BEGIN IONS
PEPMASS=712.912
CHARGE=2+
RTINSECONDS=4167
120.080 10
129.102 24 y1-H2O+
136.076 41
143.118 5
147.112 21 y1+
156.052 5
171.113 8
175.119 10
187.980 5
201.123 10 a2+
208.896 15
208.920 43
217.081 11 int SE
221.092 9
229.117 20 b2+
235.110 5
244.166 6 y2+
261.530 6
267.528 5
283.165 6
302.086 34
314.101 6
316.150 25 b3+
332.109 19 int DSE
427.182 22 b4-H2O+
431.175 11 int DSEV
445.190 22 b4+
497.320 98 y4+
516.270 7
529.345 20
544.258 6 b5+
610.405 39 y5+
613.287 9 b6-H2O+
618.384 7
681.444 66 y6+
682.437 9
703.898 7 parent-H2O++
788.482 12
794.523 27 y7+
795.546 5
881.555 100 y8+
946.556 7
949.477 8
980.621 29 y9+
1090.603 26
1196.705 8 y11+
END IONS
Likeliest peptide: IDSEVSLALPRPK (confidence 99%)
PTMs: none
Calculated monoisotopic mass: 1423.8035 Da
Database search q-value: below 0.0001
From protein: GNAT family N-acetyltransferase (BSQ49_10030, A0A3S6QWC9)
Position in protein: 6-18
Species: Liquorilactobacillus hordei
Residues the ladder does not order: I1-D2, P10-R11
Probable second peptide in the scan: YGLGSSAAVTVATVK, charge 2, m/z 712.39; its peaks: b2+ (221.09), y6+ (618.38), y8+ (788.48), y10+ (946.56), y12+ (1090.60)

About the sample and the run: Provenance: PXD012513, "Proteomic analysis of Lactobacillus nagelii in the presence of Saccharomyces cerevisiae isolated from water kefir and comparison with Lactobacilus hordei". Sample details: organism: Liquorilactobacillus hordei; strain: TMW 1.1822; material: whole culture cells; treatment: none (single culture); time: 10 hour; medium: water kefir medium. Cleavage enzyme: trypsin. Fragmentation by HCD; spectra measured on Q Exactive HF.